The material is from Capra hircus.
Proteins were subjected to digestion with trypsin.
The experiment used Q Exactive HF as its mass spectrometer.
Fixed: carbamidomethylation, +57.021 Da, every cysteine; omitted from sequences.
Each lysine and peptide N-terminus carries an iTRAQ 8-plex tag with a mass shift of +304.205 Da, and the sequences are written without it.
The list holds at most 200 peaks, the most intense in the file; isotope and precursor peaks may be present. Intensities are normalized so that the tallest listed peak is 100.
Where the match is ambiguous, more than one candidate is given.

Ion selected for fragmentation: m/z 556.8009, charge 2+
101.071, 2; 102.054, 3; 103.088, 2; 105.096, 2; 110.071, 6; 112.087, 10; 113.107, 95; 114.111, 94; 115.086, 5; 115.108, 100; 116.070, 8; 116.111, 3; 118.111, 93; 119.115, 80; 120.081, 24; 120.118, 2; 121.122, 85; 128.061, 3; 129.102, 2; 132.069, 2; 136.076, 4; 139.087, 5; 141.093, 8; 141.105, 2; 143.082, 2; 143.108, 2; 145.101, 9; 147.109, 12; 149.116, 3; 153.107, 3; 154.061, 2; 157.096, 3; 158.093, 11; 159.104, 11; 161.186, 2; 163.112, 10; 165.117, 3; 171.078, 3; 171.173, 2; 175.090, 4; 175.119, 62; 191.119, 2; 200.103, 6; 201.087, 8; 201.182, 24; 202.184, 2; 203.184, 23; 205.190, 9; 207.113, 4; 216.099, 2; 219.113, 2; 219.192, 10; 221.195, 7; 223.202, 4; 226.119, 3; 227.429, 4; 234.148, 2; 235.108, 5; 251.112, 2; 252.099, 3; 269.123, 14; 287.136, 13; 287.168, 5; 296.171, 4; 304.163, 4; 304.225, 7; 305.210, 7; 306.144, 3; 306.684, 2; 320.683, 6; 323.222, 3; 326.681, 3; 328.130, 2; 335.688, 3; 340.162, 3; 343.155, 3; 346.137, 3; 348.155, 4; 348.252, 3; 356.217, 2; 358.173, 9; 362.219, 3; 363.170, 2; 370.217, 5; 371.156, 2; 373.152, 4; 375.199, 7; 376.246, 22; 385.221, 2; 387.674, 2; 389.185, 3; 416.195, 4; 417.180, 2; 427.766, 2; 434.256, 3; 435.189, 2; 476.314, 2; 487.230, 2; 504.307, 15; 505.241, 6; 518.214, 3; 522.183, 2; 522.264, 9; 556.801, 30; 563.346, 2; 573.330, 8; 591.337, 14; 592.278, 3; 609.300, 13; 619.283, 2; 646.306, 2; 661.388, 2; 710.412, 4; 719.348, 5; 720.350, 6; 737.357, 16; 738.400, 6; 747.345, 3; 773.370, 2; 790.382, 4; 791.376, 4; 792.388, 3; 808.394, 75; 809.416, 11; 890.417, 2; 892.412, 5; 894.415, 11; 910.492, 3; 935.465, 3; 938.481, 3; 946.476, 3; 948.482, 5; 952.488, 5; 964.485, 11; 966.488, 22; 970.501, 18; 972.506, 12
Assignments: imm(Q) (101.071); imm(E) (102.054); imm(R-NH3) (112.087); reporter ion (113.107); reporter ion (114.111); reporter ion (115.108); reporter ion (116.111); reporter ion (118.111); reporter ion (119.115); reporter ion (120.118); reporter ion (121.122); y1-NH3+ (158.093); y1+ (175.119); y2-NH3+ (287.136); y2+ (304.163); tag ion (305.210); int. SFA (306.144); int. FAE (348.155); a1+ (348.252); y3-NH3+ (358.173); y3+ (375.199); b1+ (376.246); int. SFAE (435.189); a2+ (476.314); b2+ (504.307); y4-NH3+ (505.241); y4+ (522.264); precursor++ (556.801); a3+ (563.346); b3-H2O+ (573.330); b3+ (591.337); y5-NH3+ (592.278); y5+ (609.300); a4+ (710.412); y6-H2O+ (719.348); y6+ (737.357); b4+ (738.400); a6+ (910.492); b6+ (938.481)
ID: AQSFAER
Probability: 99%
Alternatives: none close
Theoretical neutral mass: 1111.5929 Da; Mass error: -5.1 ppm; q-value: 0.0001; Stretches of unproven order: none